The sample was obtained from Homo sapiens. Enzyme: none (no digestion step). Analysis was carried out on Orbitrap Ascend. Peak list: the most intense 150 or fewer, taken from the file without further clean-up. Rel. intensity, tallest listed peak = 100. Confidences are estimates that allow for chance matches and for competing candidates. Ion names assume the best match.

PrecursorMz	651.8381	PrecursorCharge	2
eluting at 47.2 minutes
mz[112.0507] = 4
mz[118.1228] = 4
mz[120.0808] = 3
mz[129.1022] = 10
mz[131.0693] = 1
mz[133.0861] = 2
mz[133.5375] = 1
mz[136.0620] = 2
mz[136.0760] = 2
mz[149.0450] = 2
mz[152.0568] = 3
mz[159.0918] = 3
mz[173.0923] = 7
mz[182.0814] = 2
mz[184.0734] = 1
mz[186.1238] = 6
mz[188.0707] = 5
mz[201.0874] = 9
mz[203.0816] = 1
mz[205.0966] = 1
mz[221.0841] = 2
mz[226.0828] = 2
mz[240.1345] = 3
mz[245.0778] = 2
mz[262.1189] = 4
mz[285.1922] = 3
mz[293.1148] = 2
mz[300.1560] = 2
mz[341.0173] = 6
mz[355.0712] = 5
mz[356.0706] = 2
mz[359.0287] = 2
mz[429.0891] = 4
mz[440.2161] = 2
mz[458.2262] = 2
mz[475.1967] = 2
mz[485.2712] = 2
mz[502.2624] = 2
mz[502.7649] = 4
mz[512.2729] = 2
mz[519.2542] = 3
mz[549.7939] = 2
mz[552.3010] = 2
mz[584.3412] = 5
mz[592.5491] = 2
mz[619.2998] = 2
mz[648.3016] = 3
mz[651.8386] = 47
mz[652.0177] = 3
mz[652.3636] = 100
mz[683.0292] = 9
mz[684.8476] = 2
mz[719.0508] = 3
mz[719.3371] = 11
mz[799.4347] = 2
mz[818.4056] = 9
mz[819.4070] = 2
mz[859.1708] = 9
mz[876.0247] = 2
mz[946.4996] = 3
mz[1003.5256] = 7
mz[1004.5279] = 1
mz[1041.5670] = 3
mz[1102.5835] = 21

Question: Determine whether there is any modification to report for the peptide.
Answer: Modifications to report: none.

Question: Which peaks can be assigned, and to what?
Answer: 205.0966: y1+, 262.1189: y2+, 519.2542: y4+, 648.3016: y5+, 719.3371: y6+, 818.4056: y7+, 946.4996: y8+, 1003.5256: y9+, 502.2624: y9++, 1102.5835: y10+, 201.0874: b2+, 300.1560: b3+, 485.2712: b5+, 584.3412: b6+, 1041.5670: b10+, 549.7939: b11++, 512.2729: b10-H2O++, 173.0923: a2+, 651.8386: p++, 186.1238: GK internal, 285.1922: VGK internal, 458.2262: AEKE internal, 159.0918: imm(W), 819.4070: y7+ iso1, 1004.5279: y9+ iso1

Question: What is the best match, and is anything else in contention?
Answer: AEVGKVAEKEGW [almost certain, 99%]

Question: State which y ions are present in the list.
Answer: y1, y2, y4, y5, y6, y7, y8, y9 and y10.